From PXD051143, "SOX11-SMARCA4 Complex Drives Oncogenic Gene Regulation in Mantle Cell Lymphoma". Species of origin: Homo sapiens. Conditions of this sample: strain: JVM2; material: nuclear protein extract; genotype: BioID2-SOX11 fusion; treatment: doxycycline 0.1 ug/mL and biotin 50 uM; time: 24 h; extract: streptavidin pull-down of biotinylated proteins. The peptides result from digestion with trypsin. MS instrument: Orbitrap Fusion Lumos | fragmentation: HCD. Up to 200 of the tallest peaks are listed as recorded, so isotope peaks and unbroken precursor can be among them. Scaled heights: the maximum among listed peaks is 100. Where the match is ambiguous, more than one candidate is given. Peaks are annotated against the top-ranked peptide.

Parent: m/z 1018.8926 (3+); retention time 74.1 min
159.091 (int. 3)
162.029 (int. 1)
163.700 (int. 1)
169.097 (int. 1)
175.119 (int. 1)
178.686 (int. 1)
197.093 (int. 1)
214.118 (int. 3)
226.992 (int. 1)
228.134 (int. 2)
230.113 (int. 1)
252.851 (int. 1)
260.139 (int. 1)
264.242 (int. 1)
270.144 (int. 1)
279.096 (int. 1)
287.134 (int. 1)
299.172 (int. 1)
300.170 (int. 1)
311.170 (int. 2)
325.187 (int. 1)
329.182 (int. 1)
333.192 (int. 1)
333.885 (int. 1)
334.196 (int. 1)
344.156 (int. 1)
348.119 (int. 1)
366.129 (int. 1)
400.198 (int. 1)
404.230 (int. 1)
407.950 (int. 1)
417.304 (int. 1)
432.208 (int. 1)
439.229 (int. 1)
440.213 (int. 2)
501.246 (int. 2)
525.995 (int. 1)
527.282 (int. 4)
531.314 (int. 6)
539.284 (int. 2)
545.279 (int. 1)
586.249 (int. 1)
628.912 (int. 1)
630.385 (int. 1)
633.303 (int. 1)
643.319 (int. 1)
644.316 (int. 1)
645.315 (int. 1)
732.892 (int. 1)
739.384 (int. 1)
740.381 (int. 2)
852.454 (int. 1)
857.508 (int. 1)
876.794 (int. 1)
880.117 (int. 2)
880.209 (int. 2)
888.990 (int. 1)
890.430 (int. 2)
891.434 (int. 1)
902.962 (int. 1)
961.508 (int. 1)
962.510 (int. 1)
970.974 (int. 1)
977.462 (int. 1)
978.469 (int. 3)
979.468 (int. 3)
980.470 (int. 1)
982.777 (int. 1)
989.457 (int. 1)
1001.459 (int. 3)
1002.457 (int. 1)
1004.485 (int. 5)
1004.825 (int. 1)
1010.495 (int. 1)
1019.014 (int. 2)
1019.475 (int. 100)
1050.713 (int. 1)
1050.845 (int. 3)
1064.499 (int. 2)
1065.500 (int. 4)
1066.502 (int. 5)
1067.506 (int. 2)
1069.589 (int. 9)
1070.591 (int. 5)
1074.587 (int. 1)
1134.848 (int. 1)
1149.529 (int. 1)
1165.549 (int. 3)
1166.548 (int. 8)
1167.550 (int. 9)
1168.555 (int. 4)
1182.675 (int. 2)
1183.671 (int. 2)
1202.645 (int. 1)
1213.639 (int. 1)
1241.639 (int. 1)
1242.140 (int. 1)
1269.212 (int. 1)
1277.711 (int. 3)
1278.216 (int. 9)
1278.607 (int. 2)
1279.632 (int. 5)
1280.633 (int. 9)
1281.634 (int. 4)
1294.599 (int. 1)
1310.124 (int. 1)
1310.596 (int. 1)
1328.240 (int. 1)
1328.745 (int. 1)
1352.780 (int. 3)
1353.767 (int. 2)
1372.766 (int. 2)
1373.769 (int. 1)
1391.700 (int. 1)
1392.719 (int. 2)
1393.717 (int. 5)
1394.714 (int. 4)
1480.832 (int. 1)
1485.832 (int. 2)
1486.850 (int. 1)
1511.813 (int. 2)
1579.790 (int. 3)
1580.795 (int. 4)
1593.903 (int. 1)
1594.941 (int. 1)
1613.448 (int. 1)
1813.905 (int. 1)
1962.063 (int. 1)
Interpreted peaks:
immonium W: 159.091
b2-NH3: 197.093
b2: 214.118
b3: 400.198
b4: 501.246
y5: 531.314
y6: 630.385
y8: 857.508
y10: 1069.589
y10 iso1: 1070.591
y11: 1182.675
y11 iso1: 1183.671
y23-NH3²⁺: 1269.212
y23²⁺: 1277.711
y23²⁺ iso1: 1278.216
y24²⁺: 1328.240
y24²⁺ iso1: 1328.745
y13: 1352.780
y14: 1480.832
Shortlist:
- VNWTPEINKEHLLQGLLPDVQVPTSVK - 0.90
Formula: C139H224N36O41; Calculated monoisotopic mass: 3053.6550 Da; Explained intensity: 16%; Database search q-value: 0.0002; Source protein: Structural maintenance of chromosomes flexible hinge domain-containing protein 1 (SMCHD1, A6NHR9)
Likely interfering peptide: INTQWLLTSGTTEANAWK (2+, m/z 1017.52): b2 228.134, b3 329.182, y2 333.192, y3 404.230, b5 643.319, y9 977.462, y10 1064.499, y11 1165.549